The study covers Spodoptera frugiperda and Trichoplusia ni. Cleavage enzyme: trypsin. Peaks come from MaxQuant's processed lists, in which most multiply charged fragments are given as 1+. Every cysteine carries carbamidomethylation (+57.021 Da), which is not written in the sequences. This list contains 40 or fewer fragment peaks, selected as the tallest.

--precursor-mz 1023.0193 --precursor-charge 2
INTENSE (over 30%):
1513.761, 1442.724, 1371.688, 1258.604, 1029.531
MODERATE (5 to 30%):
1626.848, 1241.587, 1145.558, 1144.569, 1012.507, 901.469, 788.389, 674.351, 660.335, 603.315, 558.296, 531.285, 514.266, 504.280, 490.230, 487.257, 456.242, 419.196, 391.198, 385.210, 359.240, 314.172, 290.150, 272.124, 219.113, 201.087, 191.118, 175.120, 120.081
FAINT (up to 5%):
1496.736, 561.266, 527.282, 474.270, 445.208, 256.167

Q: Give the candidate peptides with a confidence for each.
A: FAAELAALNDQLQEGDALR 99%

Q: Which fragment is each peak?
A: Imm-F (120.081), y1+ (175.120), a2+ (191.118), internal-AE (201.087), b2+ (219.113), internal-LAA (256.167), internal-AAE (272.124), b3+ (290.150), internal-AEL (314.172), y3+ (359.240), internal-AAEL (385.210), a4+ (391.198), b4+ (419.196), y4+ (474.270), b5-H2O+ (514.266), y5+ (531.285), b6+ (603.315), y6+ (660.335), b7+ (674.351), y7+ (788.389), b9+ (901.469), y9-NH3+ (1012.507), y9+ (1029.531), b11+ (1144.569), y11-NH3+ (1241.587), y11+ (1258.604), y12+ (1371.688), y13+ (1442.724), b14-H2O+ (1496.736), y14+ (1513.761), y15+ (1626.848)

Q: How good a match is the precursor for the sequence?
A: The calculated value is m/z 1023.0185, and the resulting error is +0.7 ppm.